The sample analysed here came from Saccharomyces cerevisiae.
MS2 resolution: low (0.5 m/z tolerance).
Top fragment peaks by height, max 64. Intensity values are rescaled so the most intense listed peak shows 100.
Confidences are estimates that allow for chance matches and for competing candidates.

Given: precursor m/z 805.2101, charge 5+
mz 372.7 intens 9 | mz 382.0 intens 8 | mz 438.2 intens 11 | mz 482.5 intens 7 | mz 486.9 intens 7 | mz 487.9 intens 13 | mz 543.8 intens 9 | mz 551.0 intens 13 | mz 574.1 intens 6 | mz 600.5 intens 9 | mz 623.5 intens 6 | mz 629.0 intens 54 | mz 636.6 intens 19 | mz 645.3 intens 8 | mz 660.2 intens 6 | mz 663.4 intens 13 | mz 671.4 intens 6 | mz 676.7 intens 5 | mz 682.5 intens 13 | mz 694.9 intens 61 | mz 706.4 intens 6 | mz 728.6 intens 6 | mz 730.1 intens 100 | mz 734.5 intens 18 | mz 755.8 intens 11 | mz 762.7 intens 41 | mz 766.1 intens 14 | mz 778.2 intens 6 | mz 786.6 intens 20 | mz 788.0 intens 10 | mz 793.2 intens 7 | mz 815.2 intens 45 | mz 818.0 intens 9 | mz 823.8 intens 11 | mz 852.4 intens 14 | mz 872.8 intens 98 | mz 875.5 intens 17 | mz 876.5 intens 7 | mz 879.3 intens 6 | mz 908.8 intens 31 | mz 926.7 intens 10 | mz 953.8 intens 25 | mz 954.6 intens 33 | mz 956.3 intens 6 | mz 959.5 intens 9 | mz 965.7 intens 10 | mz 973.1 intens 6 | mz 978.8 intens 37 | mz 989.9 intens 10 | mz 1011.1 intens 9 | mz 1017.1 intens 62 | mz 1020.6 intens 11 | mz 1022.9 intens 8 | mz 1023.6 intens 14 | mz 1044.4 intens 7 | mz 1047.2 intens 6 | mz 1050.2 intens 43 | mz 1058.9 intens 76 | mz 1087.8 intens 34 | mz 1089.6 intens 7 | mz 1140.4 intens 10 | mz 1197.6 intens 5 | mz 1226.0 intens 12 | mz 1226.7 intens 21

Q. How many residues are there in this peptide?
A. 33 amino acid residues.

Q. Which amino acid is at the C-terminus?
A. R = arginine.

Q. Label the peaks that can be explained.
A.
  482.5 y6 2+
  551.0 y7 2+ +H
  600.5 y8 2+ +V
  629.0 y9 2+ +G
  730.1 y11 2+ +AM
  786.6 y12 2+ +L
  815.2 y13 2+ +G
  872.8 y14 2+ +D
  989.9 y16 2+ +AY
  660.2 y16 3+
  1047.2 y17 2+ +D
  793.2 y20 3+ +GLN
  926.7 y23 3+ +ERD
  978.8 y25 3+ +GV
  1017.1 y26 3+ +D
  1087.8 y28 3+ +LV
  663.4 b4
  875.5 b6 +VL
  1089.6 b8 +VD
  766.1 b12 2+
  823.8 b13 2+ +D
  908.8 b15 2+ +GL
  965.7 b16 2+ +N
  1022.9 b17 2+ +D
  1058.9 b18 2+ +A
  1140.4 b19 2+ +Y
  1197.6 b20 2+ +D
  1226.0 b21 2+ +G
  1020.6 b27 3+
  645.3 b4-H2O
  734.5 a5
  876.5 b6 M+1

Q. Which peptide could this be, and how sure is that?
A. [+229.1629]-FGQTVLVDGVERDGLNDAYDGLAMGVHAEK[+229.1629]C[+57.0215]AR (prob. 99%)

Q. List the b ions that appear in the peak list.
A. b4, b6, b8, b12, b13, b15, b16, b17, b18, b19, b20, b21 and b27.